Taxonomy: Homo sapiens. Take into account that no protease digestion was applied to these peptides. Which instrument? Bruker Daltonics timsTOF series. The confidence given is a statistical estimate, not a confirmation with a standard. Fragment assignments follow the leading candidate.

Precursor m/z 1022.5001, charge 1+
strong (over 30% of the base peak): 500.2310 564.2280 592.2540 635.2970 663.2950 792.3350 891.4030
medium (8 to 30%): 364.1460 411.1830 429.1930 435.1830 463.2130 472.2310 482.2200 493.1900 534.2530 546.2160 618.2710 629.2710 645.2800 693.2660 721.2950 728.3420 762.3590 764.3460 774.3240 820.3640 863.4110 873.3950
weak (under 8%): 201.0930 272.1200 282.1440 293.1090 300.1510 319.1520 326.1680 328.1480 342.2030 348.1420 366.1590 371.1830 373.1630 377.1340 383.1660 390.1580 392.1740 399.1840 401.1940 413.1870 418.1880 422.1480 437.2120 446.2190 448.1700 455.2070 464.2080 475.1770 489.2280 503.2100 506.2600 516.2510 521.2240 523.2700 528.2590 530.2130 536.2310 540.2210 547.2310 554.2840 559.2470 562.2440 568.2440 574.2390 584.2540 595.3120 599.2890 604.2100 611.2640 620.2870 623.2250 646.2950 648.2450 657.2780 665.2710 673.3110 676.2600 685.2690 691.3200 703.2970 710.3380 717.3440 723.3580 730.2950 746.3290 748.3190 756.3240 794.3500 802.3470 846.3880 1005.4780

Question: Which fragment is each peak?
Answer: [(792.3350, "b7"), (663.2950, "b6"), (891.4030, "b8"), (500.2310, "b5"), (635.2970, "a6"), (482.2200, "b5-H2O"), (493.1900, "int EAYE"), (429.1930, "b4"), (364.1460, "int EAY"), (774.3240, "b7-H2O"), (411.1830, "b4-H2O"), (645.2800, "b6-H2O"), (764.3460, "a7"), (463.2130, "int AYEV"), (435.1830, "int AEAY"), (873.3950, "b8-H2O"), (472.2310, "a5"), (863.4110, "a8"), (392.1740, "int YEV"), (300.1510, "b3"), (401.1940, "a4"), (523.2700, "y4"), (272.1200, "int AEA"), (1005.4780, "precursor-NH3"), (464.2080, "int AYEV M+1"), (723.3580, "y6"), (342.2030, "y3-H2O")]

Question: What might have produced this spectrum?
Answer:
* EVAEAYEVL: 0.99

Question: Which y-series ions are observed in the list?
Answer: y4 and y6.

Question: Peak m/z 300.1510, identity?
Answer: The ion observed at m/z 300.1510 is b3. It represents the first 3 residues (EVA), charge 1+.

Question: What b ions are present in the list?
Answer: b3, b4, b5, b6, b7 and b8.